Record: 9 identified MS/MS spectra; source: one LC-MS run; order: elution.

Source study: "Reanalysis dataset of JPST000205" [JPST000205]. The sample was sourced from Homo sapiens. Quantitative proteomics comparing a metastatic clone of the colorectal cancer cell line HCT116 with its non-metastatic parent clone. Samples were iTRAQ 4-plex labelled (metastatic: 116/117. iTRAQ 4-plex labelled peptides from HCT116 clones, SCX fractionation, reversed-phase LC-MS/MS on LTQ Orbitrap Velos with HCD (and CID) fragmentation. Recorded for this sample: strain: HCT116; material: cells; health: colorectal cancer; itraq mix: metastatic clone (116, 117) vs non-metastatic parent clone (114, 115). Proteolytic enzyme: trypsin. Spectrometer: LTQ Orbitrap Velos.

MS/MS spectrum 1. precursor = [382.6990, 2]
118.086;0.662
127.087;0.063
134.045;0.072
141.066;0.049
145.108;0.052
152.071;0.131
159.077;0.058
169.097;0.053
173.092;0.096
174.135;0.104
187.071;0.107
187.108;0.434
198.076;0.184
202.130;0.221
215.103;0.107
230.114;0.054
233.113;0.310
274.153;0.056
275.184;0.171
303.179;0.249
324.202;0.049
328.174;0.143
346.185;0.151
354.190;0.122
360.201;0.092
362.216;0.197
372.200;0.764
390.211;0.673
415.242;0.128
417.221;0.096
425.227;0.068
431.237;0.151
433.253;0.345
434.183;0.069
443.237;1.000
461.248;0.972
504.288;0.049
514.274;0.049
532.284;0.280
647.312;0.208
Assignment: [iTRAQ4plex]-GTSAADV
Confidence in the match: very high
Other possibilities: none close
PTMs: an iTRAQ 4-plex tag on the N-terminus
Calculated monoisotopic mass: 763.3834 Da
Bond coverage: 6 of 6
Residues whose order the peaks leave open: none
Ions assigned:
b4-H2O: 443.237
b4: 461.248
b3-H2O: 372.200
b3: 390.211
y1: 118.086
a4: 433.253
y2: 233.113
b5: 532.284
b2: 303.179
b1: 202.130
b6: 647.312
a3: 362.216
a2: 275.184
y2-H2O: 215.103
internal-AD: 187.071
a1: 174.135
internal-SA: 159.077
internal-SAA: 230.114
cleaved tag: 145.108
internal-SA-H2O: 141.066
a5: 504.288
b5-H2O: 514.274

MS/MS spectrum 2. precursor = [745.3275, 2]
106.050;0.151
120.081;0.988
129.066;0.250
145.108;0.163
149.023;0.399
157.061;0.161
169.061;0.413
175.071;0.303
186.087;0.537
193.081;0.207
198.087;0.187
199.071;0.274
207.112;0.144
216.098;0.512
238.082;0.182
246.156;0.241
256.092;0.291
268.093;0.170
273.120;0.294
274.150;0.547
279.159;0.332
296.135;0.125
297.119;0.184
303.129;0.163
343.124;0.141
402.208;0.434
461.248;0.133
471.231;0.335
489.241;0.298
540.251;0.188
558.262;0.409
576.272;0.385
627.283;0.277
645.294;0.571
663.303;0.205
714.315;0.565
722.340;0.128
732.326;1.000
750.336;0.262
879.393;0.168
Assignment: [iTRAQ4plex]-EQSSSSFSQGQSS
Confidence in the match: very high
Other possibilities: none close
PTMs: an iTRAQ 4-plex tag on the N-terminus
Calculated monoisotopic mass: 1488.6450 Da
Bond coverage: 8 of 12
Residues whose order the peaks leave open: F7-Q11
Ions assigned:
b6-H2O: 732.326
immonium F: 120.081
b5-H2O: 645.294
b1: 274.150
internal-QG: 186.087
internal-QS: 216.098
b2: 402.208
b4-H2O: 558.262
b4: 576.272
b3-H2O: 471.231
y2-H2O: 175.071
b3: 489.241
internal-SQG: 273.120
b6: 750.336
a1: 246.156
y2: 193.081
b5: 663.303
internal-QS-H2O: 198.087
b7-H2O: 879.393
cleaved tag: 145.108
y3-H2O: 303.129
y1: 106.050
a3: 461.248
a6: 722.340

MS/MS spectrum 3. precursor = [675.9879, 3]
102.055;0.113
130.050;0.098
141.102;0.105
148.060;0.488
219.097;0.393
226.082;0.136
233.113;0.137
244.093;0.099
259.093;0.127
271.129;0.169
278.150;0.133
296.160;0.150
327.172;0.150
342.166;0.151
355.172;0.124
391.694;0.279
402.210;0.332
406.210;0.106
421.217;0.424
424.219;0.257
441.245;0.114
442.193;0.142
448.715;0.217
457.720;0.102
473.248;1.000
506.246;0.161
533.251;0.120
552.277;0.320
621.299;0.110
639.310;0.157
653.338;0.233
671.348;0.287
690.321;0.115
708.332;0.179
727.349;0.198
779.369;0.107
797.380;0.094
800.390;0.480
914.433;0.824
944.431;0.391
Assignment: [iTRAQ4plex]-AGEAPTENPAPPTQQSSAE
Confidence in the match: high
Other possibilities: none close
PTMs: an iTRAQ 4-plex tag on the N-terminus
Calculated monoisotopic mass: 2024.9409 Da
Bond coverage: 8 of 18
Residues whose order the peaks leave open: A1-E3, P5-T6, P9-A10, P11-S17
Ions assigned:
b4: 473.248
b8: 914.433
y1: 148.060
b7: 800.390
y2: 219.097
y9: 944.431
b3: 402.210
internal-PPTQQ: 552.277
b6: 671.348
internal-PPTQ: 424.219
b6-H2O: 653.338
internal-PPTQQS: 639.310
internal-PPT: 296.160
internal-PTEN: 442.193
internal-EN-H2O: 226.082
internal-PPT-H2O: 278.150
immonium E: 102.055
internal-EN: 244.093
y1-H2O: 130.050

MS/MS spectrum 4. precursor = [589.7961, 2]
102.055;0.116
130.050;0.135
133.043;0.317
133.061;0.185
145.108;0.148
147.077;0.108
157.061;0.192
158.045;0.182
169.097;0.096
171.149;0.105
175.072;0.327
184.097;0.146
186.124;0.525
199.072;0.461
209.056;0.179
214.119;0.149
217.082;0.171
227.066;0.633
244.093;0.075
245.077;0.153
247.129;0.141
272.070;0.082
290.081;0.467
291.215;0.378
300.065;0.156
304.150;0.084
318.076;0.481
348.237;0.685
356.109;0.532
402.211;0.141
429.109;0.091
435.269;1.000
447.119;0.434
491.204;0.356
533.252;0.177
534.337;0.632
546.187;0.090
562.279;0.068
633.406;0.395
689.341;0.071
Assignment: [iTRAQ4plex]-EQMLTSPTQ
Confidence in the match: high
Other possibilities: none close
PTMs: an iTRAQ 4-plex tag on the N-terminus
Calculated monoisotopic mass: 1177.5771 Da
Bond coverage: 3 of 8
Residues whose order the peaks leave open: E1-Q2, L4-T8
Ions assigned:
b3: 533.252
cleaved tag: 145.108
b2: 402.211
y1-NH3: 130.050
immonium E: 102.055
y1: 147.077

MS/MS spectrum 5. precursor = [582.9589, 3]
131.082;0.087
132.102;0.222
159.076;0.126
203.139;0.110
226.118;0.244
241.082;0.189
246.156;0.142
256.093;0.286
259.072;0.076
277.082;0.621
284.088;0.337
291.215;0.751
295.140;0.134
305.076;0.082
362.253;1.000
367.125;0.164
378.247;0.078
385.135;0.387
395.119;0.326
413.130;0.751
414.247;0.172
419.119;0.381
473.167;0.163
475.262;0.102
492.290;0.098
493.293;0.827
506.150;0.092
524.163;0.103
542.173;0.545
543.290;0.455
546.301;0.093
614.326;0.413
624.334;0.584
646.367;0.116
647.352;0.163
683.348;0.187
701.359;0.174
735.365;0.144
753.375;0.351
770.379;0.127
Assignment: [iTRAQ4plex]-TPAEASSTGQTGPQSAL
Confidence in the match: high
Other possibilities: none close
PTMs: an iTRAQ 4-plex tag on the N-terminus
Calculated monoisotopic mass: 1745.8554 Da
Bond coverage: 7 of 16
Residues whose order the peaks leave open: P2-A3, S7-S15
Ions assigned:
b4: 543.290
b5: 614.326
y1: 132.102
b6-H2O: 683.348
b6: 701.359
b3: 414.247
b1: 246.156
b7-H2O: 770.379
y2: 203.139

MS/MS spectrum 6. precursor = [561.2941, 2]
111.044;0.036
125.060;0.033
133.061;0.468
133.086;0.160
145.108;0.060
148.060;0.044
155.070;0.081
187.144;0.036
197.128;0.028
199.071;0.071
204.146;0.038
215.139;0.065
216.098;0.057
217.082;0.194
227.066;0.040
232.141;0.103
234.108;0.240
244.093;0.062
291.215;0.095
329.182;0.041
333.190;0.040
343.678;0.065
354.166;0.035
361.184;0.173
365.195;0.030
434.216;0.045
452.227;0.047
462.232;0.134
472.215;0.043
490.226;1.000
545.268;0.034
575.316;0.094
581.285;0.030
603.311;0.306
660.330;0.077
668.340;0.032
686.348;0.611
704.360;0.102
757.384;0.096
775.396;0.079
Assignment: [iTRAQ4plex]-SEEITALTN
Confidence in the match: very high
Other possibilities: none close
PTMs: an iTRAQ 4-plex tag on the N-terminus
Calculated monoisotopic mass: 1120.5734 Da
Bond coverage: 8 of 8
Residues whose order the peaks leave open: none
Ions assigned:
b3: 490.226
b5-H2O: 686.348
y1: 133.061
b4: 603.311
y2: 234.108
y2-NH3: 217.082
b2: 361.184
a3: 462.232
b1: 232.141
b5: 704.360
b6-H2O: 757.384
a4: 575.316
b6: 775.396
internal-IT: 215.139
cleaved tag: 145.108
y2-H2O: 216.098
b3-H2O: 472.215
y3-H2O: 329.182
a2: 333.190
a1: 204.146
internal-IT-CO: 187.144
internal-IT-H2O: 197.128

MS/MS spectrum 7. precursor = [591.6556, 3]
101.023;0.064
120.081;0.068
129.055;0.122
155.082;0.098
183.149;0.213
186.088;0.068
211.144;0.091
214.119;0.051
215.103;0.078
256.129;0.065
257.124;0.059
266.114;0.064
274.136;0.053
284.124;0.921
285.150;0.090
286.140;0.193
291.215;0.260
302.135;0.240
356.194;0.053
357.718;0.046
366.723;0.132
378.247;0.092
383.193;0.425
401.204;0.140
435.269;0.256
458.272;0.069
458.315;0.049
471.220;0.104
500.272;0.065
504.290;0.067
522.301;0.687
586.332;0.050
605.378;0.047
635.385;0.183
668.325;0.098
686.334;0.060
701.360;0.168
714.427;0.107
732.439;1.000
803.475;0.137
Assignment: [Acetyl]-SATVVDAVNAAPLSGSK[iTRAQ4plex]
Confidence in the match: very high
Other possibilities: none close
PTMs: acetylation on the N-terminus and an iTRAQ 4-plex tag on K17
Calculated monoisotopic mass: 1771.9438 Da
Bond coverage: 11 of 16
Residues whose order the peaks leave open: S1-T3, D6-A7, V8-A10
Ions assigned:
y6: 732.439
b3-H2O: 284.124
y4: 522.301
b4-H2O: 383.193
y1: 291.215
y3: 435.269
b3: 302.135
internal-PL-CO: 183.149
internal-VDA: 286.140
y5: 635.385
b4: 401.204
y7: 803.475
y6++: 366.723
y6-H2O: 714.427
b7-H2O: 668.325
y2: 378.247
internal-PL: 211.144
internal-VD: 215.103
internal-NA: 186.088
y4-H2O: 504.290
b5: 500.272
b7: 686.334
internal-NAA: 257.124
internal-AVNA: 356.194
internal-VN: 214.119
y6-H2O++: 357.718

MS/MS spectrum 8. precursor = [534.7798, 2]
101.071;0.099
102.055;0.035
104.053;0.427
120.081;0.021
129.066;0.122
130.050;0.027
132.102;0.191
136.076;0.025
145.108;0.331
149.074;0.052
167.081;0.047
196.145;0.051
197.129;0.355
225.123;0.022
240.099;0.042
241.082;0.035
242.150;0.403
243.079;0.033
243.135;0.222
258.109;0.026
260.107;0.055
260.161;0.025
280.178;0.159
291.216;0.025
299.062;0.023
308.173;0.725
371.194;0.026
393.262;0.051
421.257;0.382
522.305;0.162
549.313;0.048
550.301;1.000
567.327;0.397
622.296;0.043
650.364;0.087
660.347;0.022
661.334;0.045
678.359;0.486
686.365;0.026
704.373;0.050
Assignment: [iTRAQ4plex]-YLEQMQI
Confidence in the match: very high
Other possibilities: none close
PTMs: an iTRAQ 4-plex tag on the N-terminus
Calculated monoisotopic mass: 1067.5443 Da
Bond coverage: 6 of 6
Residues whose order the peaks leave open: none
Ions assigned:
b3: 550.301
b1: 308.173
b4: 678.359
immonium M: 104.053
y2-H2O: 242.150
b2: 421.257
cleaved tag: 145.108
y2-NH3: 243.135
y1: 132.102
a3: 522.305
a1: 280.178
immonium Q: 101.071
a4: 650.364
internal-QM: 260.107
a2: 393.262
b4-NH3: 661.334
internal-EQ-H2O: 240.099
immonium E: 102.055
internal-LEQ: 371.194
internal-EQ: 258.109
y2: 260.161
immonium Y: 136.076
b4-H2O: 660.347

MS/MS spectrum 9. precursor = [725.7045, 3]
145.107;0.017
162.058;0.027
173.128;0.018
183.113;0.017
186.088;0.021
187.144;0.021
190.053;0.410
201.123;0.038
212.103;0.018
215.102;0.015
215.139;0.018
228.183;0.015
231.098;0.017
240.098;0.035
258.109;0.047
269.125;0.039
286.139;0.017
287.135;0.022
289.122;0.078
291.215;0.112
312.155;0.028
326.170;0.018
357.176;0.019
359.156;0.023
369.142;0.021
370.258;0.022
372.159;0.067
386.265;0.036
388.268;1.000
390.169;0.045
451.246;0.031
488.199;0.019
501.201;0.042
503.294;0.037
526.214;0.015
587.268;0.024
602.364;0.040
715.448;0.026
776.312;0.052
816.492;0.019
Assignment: [Acetyl]-M[Oxidation]VTEQEVDAIGQTLVDPK[iTRAQ4plex]
Confidence in the match: very high
Other possibilities: none close
PTMs: acetylation on the N-terminus, oxidation on M1 and an iTRAQ 4-plex tag on K18
Calculated monoisotopic mass: 2174.0899 Da
Bond coverage: 10 of 17
Residues whose order the peaks leave open: E4-E6, V7-Q12
Ions assigned:
y2: 388.268
b1: 190.053
y1: 291.215
b2: 289.122
b3-H2O: 372.159
b6: 776.312
internal-EQ: 258.109
b3: 390.169
b4-H2O: 501.201
y4: 602.364
internal-GQT-H2O: 269.125
internal-VT: 201.123
y3: 503.294
internal-EQ-H2O: 240.098
internal-VDP: 312.155
a1: 162.058
y5: 715.448
internal-TEQ: 359.156
y2-H2O: 370.258
internal-GQT: 287.135
internal-GQ: 186.088
internal-TL-CO: 187.144
internal-QEV: 357.176
internal-TEQE: 488.199
y6: 816.492
internal-VT-CO: 173.128
internal-TL: 215.139
b3-CH4SO: 326.170
internal-VDA: 286.139
internal-VT-H2O: 183.113
internal-TE: 231.098
internal-VD: 215.102